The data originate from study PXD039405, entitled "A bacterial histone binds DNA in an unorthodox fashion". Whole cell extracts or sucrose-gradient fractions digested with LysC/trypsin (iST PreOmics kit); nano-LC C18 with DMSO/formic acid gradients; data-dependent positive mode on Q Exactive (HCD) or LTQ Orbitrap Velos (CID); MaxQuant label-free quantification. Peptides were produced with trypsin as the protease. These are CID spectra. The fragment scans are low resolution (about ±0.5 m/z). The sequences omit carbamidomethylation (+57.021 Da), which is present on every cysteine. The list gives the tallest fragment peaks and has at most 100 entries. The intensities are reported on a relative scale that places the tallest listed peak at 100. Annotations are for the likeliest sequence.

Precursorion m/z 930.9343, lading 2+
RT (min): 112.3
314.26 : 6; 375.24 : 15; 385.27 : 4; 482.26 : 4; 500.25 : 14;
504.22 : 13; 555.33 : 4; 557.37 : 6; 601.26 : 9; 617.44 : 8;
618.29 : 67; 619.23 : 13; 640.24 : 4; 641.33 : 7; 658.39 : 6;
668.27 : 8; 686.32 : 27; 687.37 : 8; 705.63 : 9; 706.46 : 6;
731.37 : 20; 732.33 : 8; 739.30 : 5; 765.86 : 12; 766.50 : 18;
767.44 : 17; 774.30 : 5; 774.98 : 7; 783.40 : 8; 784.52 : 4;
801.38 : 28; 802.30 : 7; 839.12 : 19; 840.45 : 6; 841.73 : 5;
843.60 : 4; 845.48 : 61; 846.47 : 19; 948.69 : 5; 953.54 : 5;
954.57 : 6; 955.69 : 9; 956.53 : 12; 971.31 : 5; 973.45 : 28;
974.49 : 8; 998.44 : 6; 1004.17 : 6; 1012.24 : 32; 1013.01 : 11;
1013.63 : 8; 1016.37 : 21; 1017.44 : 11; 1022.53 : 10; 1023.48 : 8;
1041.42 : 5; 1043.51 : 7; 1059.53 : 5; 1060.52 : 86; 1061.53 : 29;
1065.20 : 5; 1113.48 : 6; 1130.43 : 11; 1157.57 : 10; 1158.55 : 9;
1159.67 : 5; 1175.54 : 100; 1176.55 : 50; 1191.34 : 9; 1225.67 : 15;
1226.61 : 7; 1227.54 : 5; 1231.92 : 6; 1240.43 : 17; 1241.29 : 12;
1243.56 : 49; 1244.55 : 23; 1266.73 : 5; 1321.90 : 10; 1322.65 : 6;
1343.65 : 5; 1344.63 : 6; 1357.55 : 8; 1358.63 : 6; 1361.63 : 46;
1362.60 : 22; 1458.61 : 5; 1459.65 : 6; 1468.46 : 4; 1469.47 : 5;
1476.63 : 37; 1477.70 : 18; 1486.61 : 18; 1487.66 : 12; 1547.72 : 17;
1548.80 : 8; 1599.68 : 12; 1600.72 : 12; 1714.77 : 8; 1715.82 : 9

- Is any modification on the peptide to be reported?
  Nope.

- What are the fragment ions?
  375.24,y3
504.22,y4
618.29,y5
731.37,y6
845.48,y7
973.45,y8
1060.52,y9
1175.54,y10
1361.63,y11
1476.63,y12
1547.72,y13
774.30,y13(2+)
839.12,y14(2+)
314.26,b3
385.27,b4
500.25,b5
686.32,b6
801.38,b7
1016.37,b9
1130.43,b10
1243.56,b11
1357.55,b12
1486.61,b13
1599.68,b14
1714.77,b15
601.26,y5-NH3
956.53,y8-NH3
1043.51,y9-NH3
1157.57,y10-H2O
1343.65,y11-H2O
1344.63,y11-NH3
1459.65,y12-NH3
482.26,b5-H2O
668.27,b6-H2O
783.40,b7-H2O
998.44,b9-H2O
1113.48,b10-NH3
658.39,a6
619.23,y5+i
687.37,b6+i
732.33,y6+i
784.52,b7-H2O+i
802.30,b7+i
846.47,y7+i
974.49,y8+i
1017.44,b9+i
1061.53,y9+i
1176.55,y10+i
1244.55,b11+i
1358.63,b12+i
1362.60,y11+i
1477.70,y12+i
1487.66,b13+i
1548.80,y13+i
1600.72,b14+i
1715.82,b15+i

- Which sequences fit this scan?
  ALEADWDSQNINELDK
Match probability: 0.99

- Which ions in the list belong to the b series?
  b3, b4, b5, b6, b7, b9, b10, b11, b12, b13, b14 and b15.

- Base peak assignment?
  The signal at m/z 1175.54 is annotated y10: the last 10 residues (DSQNINELDK), charge 1+.